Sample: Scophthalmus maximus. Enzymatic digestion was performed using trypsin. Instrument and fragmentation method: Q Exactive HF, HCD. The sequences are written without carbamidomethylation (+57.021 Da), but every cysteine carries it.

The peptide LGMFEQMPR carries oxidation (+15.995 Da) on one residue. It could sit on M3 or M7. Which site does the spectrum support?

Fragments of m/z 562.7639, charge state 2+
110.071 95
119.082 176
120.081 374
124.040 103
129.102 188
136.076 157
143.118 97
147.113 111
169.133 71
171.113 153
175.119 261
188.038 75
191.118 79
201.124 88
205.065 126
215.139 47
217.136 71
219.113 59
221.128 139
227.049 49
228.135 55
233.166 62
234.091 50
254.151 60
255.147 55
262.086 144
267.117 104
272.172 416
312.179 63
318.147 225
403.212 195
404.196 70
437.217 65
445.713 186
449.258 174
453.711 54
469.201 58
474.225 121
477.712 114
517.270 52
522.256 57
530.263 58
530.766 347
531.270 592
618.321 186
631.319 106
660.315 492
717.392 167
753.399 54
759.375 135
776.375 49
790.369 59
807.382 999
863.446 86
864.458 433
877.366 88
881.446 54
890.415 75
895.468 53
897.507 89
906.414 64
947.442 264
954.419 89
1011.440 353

Site: M3. Peptide: LGM[Oxidation]FEQMPR. The assignment to M3 agrees with y4 at 531.270, y5 at 660.315 and y6 at 807.382, while the assignment to M7 does not.

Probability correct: 0.99
Fragment ions: y1 at 175.119; y2 at 272.172; y3 at 403.212; y4 at 531.270; y5 at 660.315; y6 at 807.382; y6(2+) at 404.196; y7 at 954.419; y7(2+) at 477.712; y8 at 1011.440; b2 at 171.113; b3 at 318.147; y2-NH3 at 255.147; y7-CH4SO at 890.415; y7-CH4SO(2+) at 445.713; y7-NH3(2+) at 469.201; y8-CH4SO at 947.442; b3-CH4SO at 254.151; b5-CH4SO at 530.263; a2 at 143.118; precursor-CH4SO(2+) at 530.766; internal GM[Oxidation] at 205.065; imm. F at 120.081